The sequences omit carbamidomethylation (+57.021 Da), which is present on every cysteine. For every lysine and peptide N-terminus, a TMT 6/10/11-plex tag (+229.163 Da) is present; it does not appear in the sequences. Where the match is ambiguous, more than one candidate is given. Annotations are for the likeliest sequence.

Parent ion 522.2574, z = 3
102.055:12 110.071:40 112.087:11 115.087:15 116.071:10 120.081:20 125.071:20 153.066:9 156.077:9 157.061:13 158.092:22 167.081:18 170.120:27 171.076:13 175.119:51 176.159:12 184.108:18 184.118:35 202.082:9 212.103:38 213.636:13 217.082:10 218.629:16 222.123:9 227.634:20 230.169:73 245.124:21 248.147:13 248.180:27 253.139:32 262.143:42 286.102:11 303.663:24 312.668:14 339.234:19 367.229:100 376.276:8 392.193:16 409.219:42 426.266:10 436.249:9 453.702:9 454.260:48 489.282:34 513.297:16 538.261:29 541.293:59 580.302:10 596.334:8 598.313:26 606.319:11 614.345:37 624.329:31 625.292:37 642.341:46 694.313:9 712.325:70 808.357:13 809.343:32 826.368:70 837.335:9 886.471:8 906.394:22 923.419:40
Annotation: 102.055 is immonium E | 110.071 is immonium H | 112.087 is immonium R-NH3 | 120.081 is immonium F | 158.092 is y_1-NH3 | 175.119 is y_1 | 184.108 is int. PN-CO | 184.118 is b_1²⁺ | 202.082 is int. NS | 212.103 is int. PN | 217.082 is int. SE | 218.629 is b_2-H2O²⁺ | 227.634 is b_2²⁺ | 230.169 is whole tag | 245.124 is y_2-NH3 | 262.143 is b_3-H2O²⁺ | 312.668 is b_4-H2O²⁺ | 339.234 is a_1 | 367.229 is b_1 | 392.193 is y_3-NH3 | 409.219 is y_3 | 426.266 is a_2 | 436.249 is b_2-H2O | 453.702 is y_8-NH3²⁺ | 454.260 is b_2 | 513.297 is a_3 | 538.261 is y_4 | 541.293 is b_3 | 614.345 is a_4 | 624.329 is b_4-H2O | 625.292 is y_5 | 642.341 is b_4 | 694.313 is y_6-H2O | 712.325 is y_6 | 808.357 is y_7-H2O | 809.343 is y_7-NH3 | 826.368 is y_7 | 906.394 is y_8-NH3 | 923.419 is y_8
Suggested sequence: HSSTPNSSEFSR (confidence 99%)
Mods: only the fixed ones; Explained intensity: 76%; Backbone bonds with an ion: 10 of 11; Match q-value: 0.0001; Taxon: Homo sapiens; Order not fixed by the main ion series: F10-S11

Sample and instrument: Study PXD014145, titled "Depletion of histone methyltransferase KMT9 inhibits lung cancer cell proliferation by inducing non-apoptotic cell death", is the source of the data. The origin of the sample is Homo sapiens. Proteolysis was carried out with trypsin. How were the spectra acquired? On Q Exactive, using HCD.